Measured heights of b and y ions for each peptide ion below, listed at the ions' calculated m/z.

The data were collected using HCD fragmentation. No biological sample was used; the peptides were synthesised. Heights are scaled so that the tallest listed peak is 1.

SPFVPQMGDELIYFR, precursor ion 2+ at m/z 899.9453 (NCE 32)
175.119=0.05 <y(1)>
185.092=0.20 <b(2)>
322.187=0.03 <y(2)>
332.160=1.00 <b(3)>
431.229=0.21 <b(4)>
485.251=0.07 <y(3)>
598.335=0.03 <y(4)>
684.834=0.14 <y(11)^2>
711.419=0.05 <y(5)>
734.369=0.02 <y(12)^2>
840.461=0.12 <y(6)>
955.488=0.02 <y(7)>
1012.510=0.11 <y(8)>
1143.550=0.12 <y(9)>
1271.609=0.03 <y(10)>
1368.662=0.94 <y(11)>
1467.730=0.03 <y(12)>
1614.798=0.02 <y(13)>

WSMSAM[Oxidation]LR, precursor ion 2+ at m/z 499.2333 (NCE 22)
175.119=0.05 <y(1)>
274.119=0.51 <b(2)>
288.203=0.06 <y(2)>
297.157=0.02 <y(5)^2>
362.678=0.08 <y(6)^2>
405.159=0.03 <b(3)>
435.238=0.10 <y(3)>
492.191=0.04 <b(4)>
506.276=0.19 <y(4)>
593.308=0.61 <y(5)>
724.348=1.00 <y(6)>
811.380=0.58 <y(7)>

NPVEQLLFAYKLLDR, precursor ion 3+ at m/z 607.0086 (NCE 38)
175.119=0.82 <y(1)>
212.103=0.24 <b(2)>
290.146=0.17 <y(2)>
311.171=0.25 <b(3)>
322.708=0.12 <y(5)^2>
403.230=0.40 <y(3)>
404.240=0.20 <y(6)^2>
439.758=0.19 <y(7)^2>
440.214=0.05 <b(4)>
513.293=0.54 <y(8)^2>
516.314=1.00 <y(4)>
568.273=0.07 <b(5)>
569.835=0.31 <y(9)^2>
626.377=0.34 <y(10)^2>
644.409=0.65 <y(5)>
690.406=0.09 <y(11)^2>
754.927=0.16 <y(12)^2>
794.441=0.03 <b(7)>
804.461=0.06 <y(13)^2>
807.472=0.71 <y(6)>
878.509=0.85 <y(7)>
1025.578=0.95 <y(8)>
1138.662=0.39 <y(9)>
1251.746=0.16 <y(10)>
1379.805=0.03 <y(11)>
1508.847=0.01 <y(12)>

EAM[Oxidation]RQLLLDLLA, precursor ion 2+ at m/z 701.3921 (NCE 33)
201.087=0.03 <b(2)>
203.139=0.27 <y(2)>
373.187=0.11 <b(6)^2>
429.729=0.24 <b(7)^2>
486.271=0.13 <b(8)^2>
504.223=0.02 <b(4)>
543.784=0.57 <b(9)^2>
600.326=0.03 <b(10)^2>
632.282=0.06 <b(5)>
745.366=0.24 <b(6)>
858.450=0.25 <b(7)>
971.534=0.15 <b(8)>
1086.561=1.00 <b(9)>
1199.645=0.42 <b(10)>

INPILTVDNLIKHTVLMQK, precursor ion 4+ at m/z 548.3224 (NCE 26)
228.134=0.24 <b(2)>
325.187=0.02 <b(3)>
428.739=0.01 <y(7)^2>
519.296=0.03 <y(4)>
549.329=0.03 <y(9)^2>
585.006=0.09 <y(15)^3>
622.701=0.04 <y(16)^3>
655.052=1.00 <y(17)^3>
662.892=0.03 <y(11)^2>
693.066=0.06 <y(18)^3>
720.406=0.06 <y(12)^2>
769.940=0.05 <y(13)^2>
820.464=0.13 <y(14)^2>
856.471=0.02 <y(7)>
877.006=0.32 <y(15)^2>
933.548=0.04 <y(16)^2>

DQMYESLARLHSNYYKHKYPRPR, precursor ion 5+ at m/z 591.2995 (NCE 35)
175.119=0.32 <y(1)>
244.093=1.00 <b(2)>
263.166=0.03 <y(4)^2>
272.172=0.09 <y(2)>
318.519=0.05 <y(7)^3>
344.698=0.03 <y(5)^2>
361.217=0.01 <y(8)^3>
375.133=0.05 <b(3)>
408.746=0.11 <y(6)^2>
415.572=0.01 <y(9)^3>
469.926=0.01 <y(10)^3>
477.275=0.36 <y(7)^2>
525.326=0.20 <y(4)>
536.951=0.09 <y(12)^3>
541.323=0.20 <y(8)^2>
620.332=0.03 <y(14)^3>
622.854=0.16 <y(9)^2>
672.366=0.07 <y(15)^3>
688.389=0.16 <y(5)>
696.045=0.16 <y(16)^3>
704.386=0.12 <y(10)^2>
733.740=0.12 <y(17)^3>
761.407=0.12 <y(11)^2>
762.750=0.70 <y(18)^3>
804.923=0.16 <y(12)^2>
805.765=0.62 <y(19)^3>
816.484=0.09 <y(6)>
860.119=0.25 <y(20)^3>
873.453=0.08 <y(13)^2>
929.995=0.04 <y(14)^2>
946.485=0.03 <y(22)^3>
953.543=0.05 <y(7)>